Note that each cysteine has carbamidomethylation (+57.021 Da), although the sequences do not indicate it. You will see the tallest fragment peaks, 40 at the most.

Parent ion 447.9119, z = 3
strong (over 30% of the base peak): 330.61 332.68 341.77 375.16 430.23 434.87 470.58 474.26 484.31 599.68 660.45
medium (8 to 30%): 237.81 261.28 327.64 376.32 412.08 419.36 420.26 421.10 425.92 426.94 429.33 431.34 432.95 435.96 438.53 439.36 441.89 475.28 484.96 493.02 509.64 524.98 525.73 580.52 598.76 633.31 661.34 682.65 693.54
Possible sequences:
#1 T(+79.97)IGLM(+15.99)KKVVEK, probability 0.90
Elemental formula: C56H105N14O19PS
Calculated mass: 1340.7139 Da
Precursor mass error: -0.0 ppm
Intensity explained: 32%
Bond coverage: 2 of 10
Residues whose order the peaks leave open: T1-K7, V9-K11
Ion assignments: 237.81 y4^2, 375.16 y3, 376.32 y3 iso1, 434.87 b7^2, 474.26 y4, 475.28 y4 iso1, 484.31 b8^2

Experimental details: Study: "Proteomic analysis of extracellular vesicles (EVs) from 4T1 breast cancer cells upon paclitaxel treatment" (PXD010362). The sample analysed here came from Mus musculus. Conditions of this sample: strain: 4T1; material: extracellular vesicles; treatment: paclitaxel; time: 72 h; medium: EV-depleted medium with 5% FBS. Instrument for these spectra: LTQ Orbitrap Elite. MS2 resolution: low (0.5 m/z tolerance).